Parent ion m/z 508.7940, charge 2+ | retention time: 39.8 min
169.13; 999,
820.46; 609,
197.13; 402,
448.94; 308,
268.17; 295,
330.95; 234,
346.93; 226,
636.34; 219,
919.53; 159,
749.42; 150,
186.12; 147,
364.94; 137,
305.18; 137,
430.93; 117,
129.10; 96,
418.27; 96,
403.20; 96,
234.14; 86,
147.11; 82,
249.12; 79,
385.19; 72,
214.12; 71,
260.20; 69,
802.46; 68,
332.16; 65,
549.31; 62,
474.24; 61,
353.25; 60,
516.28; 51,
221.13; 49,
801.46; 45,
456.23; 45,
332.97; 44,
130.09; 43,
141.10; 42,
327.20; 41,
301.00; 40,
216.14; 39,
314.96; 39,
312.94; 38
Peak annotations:
ion	m/z
y1 +K	147.11
y2 +S	234.14
y3 +A	305.18
y4 +L	418.27
y5 +M	549.31
y6 +S	636.34
y7 +I	749.42
y8 +A	820.46
y9 +V	919.53
b2 +PV	197.13
b3 +A	268.17
y1-H2O	129.10
y1-NH3	130.09
y2-H2O	216.14
a2	169.13
ISM internal	332.16
AISM internal	403.20
Top candidate: PVAISMLASK, almost certain
Elemental formula: C45H81N11O13S | Calculated monoisotopic mass: 1015.5736 Da | Precursor error: -0.2 ppm | Intensity explained: 64% | Bond coverage: 9 of 9 | Source protein: Sorbitol dehydrogenase (SORD, Q00796)

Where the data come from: The material is from Homo sapiens. Fragment ions were generated by HCD.